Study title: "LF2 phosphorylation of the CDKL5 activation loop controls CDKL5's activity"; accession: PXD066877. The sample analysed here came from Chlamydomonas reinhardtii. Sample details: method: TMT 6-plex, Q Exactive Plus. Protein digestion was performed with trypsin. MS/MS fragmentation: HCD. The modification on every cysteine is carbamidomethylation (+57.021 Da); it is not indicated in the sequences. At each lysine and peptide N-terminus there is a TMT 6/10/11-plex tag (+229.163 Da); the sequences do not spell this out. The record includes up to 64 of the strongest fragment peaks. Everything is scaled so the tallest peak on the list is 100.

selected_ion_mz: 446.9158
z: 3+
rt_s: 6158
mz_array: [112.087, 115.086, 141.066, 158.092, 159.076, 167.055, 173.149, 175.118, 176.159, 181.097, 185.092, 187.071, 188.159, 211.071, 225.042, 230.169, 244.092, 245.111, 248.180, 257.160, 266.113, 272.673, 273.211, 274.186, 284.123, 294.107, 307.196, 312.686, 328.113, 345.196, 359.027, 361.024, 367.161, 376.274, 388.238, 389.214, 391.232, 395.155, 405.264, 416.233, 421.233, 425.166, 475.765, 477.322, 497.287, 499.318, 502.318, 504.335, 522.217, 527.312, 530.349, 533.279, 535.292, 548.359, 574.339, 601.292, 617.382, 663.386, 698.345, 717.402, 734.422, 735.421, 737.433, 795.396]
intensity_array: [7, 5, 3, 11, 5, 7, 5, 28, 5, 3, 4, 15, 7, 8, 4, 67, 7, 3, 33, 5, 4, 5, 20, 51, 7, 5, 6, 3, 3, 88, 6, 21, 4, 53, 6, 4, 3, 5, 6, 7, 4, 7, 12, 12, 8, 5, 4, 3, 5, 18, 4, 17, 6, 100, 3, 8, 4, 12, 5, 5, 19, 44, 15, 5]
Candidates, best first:
1) GTRPPPDDVR, 0.99
PTMs: only the fixed ones; Monoisotopic mass: 1337.7255 Da; Mass error: +0.1 ppm; Matched intensity: 31%; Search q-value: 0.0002; From protein: Uncharacterized protein (CHLRE_12g511750v5, A8IKV8); Location: 144-153; Observed mass: 1337.726 Da; Stretches of unproven order: G1-T2, P6-D7
Annotated peaks:
230.169,intact tag
274.186,y2
175.118,y1
527.312,b3-NH3
533.279,b8++
475.765,b7++
158.092,y1-NH3
601.292,y5
112.087,imm(R-NH3)
425.166,internal-PPDD
388.238,b2
272.673,b3++
795.396,y7
522.217,internal-PPPDD
698.345,y6
257.160,y2-NH3
389.214,y3
312.686,b4-NH3++
328.113,internal-PDD